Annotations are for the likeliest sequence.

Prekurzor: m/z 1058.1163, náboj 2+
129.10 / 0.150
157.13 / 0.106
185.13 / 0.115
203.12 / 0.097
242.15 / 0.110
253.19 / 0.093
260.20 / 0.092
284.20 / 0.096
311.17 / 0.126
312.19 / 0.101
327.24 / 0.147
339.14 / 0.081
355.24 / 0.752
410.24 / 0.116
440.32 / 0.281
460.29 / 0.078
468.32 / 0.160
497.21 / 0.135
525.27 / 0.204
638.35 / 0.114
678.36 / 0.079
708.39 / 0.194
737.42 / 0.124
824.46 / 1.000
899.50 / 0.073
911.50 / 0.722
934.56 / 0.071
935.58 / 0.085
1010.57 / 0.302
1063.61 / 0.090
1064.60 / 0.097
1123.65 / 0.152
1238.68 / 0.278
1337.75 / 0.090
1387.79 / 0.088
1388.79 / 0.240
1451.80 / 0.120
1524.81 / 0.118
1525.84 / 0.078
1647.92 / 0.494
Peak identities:
* 260.20 = y2 +IK
* 824.46 = y8
* 911.50 = y9 +S
* 1010.57 = y10 +V
* 1123.65 = y11 +I
* 1238.68 = y12 +D
* 1337.75 = y13 +V
* 1451.80 = y14 +N
* 1647.92 = y16 +PV
* 185.13 = b2 +AI
* 355.24 = b4 +LG
* 468.32 = b5 +L
* 129.10 = y1-H2O
* 1387.79 = b14-NH3
* 157.13 = a2
* 327.24 = a4
* 440.32 = a5
* 284.20 = internal ILG
* 311.17 = internal PVN
* 410.24 = internal PVNV
* 525.27 = internal PVNVD
* 638.35 = internal PVNVDI
Proposed peptide: AILGLPVNVDIVSP[Oxidation]GASHVIK [tentative, 55%] / AILGLPVNVDIVSPGASH[Oxidation]VIK [doubtful, 15%]
Neutral mass: 2114.218 Da

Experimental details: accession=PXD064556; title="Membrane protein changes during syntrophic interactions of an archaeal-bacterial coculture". The study covers Nitratidesulfovibrio vulgaris str. Hildenborough and Methanococcus maripaludis S2. Stationary-phase cells pelleted, washed, sonicated in Tris; 100 µg protein reduced, alkylated and trypsin-digested by protein aggregation capture; peptides analysed by EASY nanoLC1000 with Orbitrap Exploris 480 MS/MS, label-free. Experimental condition: treatment: monoculture; material: whole cells; medium: CCMA medium, anaerobic, 37 °C; time: stationary phase. The proteins had been digested by trypsin. Fragmentation was carried out by HCD, with Orbitrap Exploris 480 as the instrument.